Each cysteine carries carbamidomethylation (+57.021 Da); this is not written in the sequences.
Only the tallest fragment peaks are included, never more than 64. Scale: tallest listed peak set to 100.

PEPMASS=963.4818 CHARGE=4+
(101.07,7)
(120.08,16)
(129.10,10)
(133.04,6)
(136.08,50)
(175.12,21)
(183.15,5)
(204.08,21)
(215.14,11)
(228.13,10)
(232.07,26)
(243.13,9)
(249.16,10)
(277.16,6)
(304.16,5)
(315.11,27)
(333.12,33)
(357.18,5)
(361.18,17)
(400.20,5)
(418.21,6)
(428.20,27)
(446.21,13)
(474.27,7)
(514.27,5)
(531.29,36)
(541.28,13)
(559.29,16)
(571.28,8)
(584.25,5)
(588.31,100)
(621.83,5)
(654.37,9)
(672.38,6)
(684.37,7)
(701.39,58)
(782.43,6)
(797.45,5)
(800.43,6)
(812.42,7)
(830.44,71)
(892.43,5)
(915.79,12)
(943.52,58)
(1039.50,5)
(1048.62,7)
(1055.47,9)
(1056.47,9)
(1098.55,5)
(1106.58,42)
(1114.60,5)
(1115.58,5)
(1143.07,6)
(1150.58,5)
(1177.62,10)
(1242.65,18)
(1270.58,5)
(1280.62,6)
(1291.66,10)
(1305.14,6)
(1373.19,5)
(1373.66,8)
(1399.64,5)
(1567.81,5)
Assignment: CATILLQGKEQPLDEEMKEAFQNAYLELGGLGER
Probability: 99%
Lower-ranked matches: -
Calculated monoisotopic mass: 3849.8917 Da
Precursor mass error: +1.7 ppm
Intensity explained: 90%
Protein's organism: Mus musculus
Order not shown by the fragments: C1-A2, G8-E10, P12-D14, E15-A20, F21-Q22
Ion assignments: {"y1": 175.12, "y2": 304.16, "y3": 361.18, "y4": 474.27, "y5": 531.29, "y6": 588.31, "y7": 701.39, "y8": 830.44, "y9": 943.52, "y10": 1106.58, "y11": 1177.62, "y12": 1291.66, "y23 2+": 1305.14, "b2": 232.07, "b3": 333.12, "b4": 446.21, "b5": 559.29, "b6": 672.38, "b7": 800.43, "b10": 1114.60, "b11": 1242.65, "b11 2+": 621.83, "b14": 1567.81, "b20 2+": 1143.07, "b22 2+": 1280.62, "b24 3+": 915.79, "y5-NH3": 514.27, "y6-NH3": 571.28, "y7-NH3": 684.37, "y8-H2O": 812.42, "b3-H2O": 315.11, "b4-H2O": 428.20, "b5-H2O": 541.28, "b6-H2O": 654.37, "b7-H2O": 782.43, "a1": 133.04, "a2": 204.08, "a4": 418.21, "int(TI)": 215.14, "int(LGG)": 228.13, "int(LE)": 243.13, "int(YL-CO)": 249.16, "int(YL)": 277.16, "int(ELGG)": 357.18, "int(PLDEE)": 584.25, "imm Q": 101.07, "imm F": 120.08, "imm Y": 136.08}

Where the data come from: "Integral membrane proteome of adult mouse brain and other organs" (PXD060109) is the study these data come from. Derived from Mus musculus. Enzyme used for proteolysis: trypsin.